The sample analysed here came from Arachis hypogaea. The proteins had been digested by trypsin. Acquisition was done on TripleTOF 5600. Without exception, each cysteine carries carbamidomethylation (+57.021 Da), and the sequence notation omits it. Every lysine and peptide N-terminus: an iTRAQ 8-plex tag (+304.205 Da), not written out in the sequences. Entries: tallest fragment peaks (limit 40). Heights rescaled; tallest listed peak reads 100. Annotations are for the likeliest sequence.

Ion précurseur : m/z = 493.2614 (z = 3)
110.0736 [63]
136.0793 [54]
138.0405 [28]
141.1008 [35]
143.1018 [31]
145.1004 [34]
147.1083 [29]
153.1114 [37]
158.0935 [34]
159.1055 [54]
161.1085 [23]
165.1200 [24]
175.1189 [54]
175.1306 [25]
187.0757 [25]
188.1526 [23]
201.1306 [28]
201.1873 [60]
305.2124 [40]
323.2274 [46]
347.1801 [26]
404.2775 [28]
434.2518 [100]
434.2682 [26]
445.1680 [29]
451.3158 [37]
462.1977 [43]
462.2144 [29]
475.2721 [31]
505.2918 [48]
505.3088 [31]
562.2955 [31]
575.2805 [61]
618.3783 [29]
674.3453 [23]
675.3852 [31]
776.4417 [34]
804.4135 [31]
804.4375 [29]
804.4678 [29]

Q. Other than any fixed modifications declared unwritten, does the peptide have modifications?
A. Yes, the peptide bears deamidation on N8.

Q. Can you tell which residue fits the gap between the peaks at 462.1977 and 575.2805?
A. They sit 113.0828 apart, and that matches leucine or isoleucine (L/I) (residue mass 113.0841).

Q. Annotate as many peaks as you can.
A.
158.0935	y1-NH3
175.1189	y1
305.2124	tag ion
434.2518	b1
445.1680	y4-NH3
462.1977	y4
505.2918	b2
575.2805	y5
618.3783	b3
674.3453	y6
675.3852	b4
776.4417	a5
804.4375	b5

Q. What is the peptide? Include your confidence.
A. EALGEVLN[Deamidated]GDR 85%; or anything else 15%

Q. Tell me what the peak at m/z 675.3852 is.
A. You are looking at b4 at m/z 675.3852, which corresponds to the first 4 residues (EALG), charge 1+.

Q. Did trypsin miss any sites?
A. No site was missed.

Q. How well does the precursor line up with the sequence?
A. The calculated value is m/z 493.2648, and the resulting error is -7.0 ppm.